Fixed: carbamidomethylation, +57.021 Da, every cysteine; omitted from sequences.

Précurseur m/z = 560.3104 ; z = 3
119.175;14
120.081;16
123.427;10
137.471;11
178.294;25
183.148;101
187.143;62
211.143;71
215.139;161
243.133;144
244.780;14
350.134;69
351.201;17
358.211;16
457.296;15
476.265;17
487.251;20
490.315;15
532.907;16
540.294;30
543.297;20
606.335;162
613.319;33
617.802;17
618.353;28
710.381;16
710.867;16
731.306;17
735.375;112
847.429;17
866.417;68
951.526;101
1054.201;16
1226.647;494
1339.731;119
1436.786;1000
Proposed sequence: LEPIFQGYIDSLKR (confidence 0.90)
Explained intensity: 76% | Observed mass: 1677.909 Da | Order not fixed by the main ion series: L1-E2, G7-I9, D10-R14
Annotation: imm. F = 120.081, int(PI-28) = 183.148, int(PI) = 211.143, a2 = 215.139, b2 = 243.133, int(PIF) = 358.211, y8(2+) = 476.265, int(EPIF) = 487.251, y9(2+) = 540.294, y5 = 618.353, b6-18 = 710.381, y8 = 951.526, y10 = 1226.647, y11 = 1339.731, y12 = 1436.786

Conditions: Biological source: Mus musculus. Experimental condition: material: CD4+ effector T cells; extract: Strep-Tactin affinity purification of PD-1 complexes. Enzyme: trypsin. Measured on Orbitrap Fusion Lumos. The software merged each recognised isotope cluster into one peak at charge 1.